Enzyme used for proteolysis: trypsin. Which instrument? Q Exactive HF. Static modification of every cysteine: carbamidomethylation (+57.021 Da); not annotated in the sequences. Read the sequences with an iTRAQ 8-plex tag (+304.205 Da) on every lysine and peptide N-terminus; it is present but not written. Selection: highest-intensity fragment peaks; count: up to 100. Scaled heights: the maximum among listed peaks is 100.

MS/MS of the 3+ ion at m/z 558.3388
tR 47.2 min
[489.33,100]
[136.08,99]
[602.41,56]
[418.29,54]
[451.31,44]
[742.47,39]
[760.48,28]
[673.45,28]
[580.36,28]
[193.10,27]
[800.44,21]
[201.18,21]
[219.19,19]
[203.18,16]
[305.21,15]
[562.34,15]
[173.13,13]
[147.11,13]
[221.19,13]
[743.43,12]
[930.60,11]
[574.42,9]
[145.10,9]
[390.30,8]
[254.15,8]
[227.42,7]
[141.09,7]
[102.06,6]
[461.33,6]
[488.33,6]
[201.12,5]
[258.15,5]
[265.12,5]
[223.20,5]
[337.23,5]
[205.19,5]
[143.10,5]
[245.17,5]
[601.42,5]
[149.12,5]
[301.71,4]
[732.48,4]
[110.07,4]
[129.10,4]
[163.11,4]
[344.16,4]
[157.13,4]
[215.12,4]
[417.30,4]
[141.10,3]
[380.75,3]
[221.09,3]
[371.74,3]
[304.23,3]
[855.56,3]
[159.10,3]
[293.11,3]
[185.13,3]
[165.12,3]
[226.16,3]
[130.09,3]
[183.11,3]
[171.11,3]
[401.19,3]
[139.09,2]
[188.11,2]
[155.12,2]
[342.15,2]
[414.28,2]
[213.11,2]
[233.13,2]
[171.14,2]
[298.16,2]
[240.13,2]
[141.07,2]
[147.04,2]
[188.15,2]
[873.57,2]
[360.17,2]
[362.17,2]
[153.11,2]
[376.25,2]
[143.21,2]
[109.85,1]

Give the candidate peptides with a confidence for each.
* LALASLGYEK, probability 99%

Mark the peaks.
[(102.06, "imm(E)"), (136.08, "imm(Y)"), (157.13, "internal AL-CO"), (171.11, "internal LG"), (173.13, "internal SL-CO"), (183.11, "internal SL-H2O"), (185.13, "internal AL"), (193.10, "internal GY-CO"), (201.12, "internal SL"), (221.09, "internal GY"), (240.13, "internal SLG-H2O"), (258.15, "internal SLG"), (265.12, "internal YE-CO"), (293.11, "internal YE"), (305.21, "intact tag"), (390.30, "a1"), (418.29, "b1"), (451.31, "y1"), (461.33, "a2"), (489.33, "b2"), (562.34, "y2-H2O"), (574.42, "a3"), (580.36, "y2"), (602.41, "b3"), (673.45, "b4"), (732.48, "a5"), (742.47, "b5-H2O"), (743.43, "y3"), (760.48, "b5"), (800.44, "y4"), (855.56, "b6-H2O"), (873.57, "b6"), (930.60, "b7")]

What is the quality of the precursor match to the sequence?
Referenced to the computed m/z of 558.3413, the error is -4.5 ppm.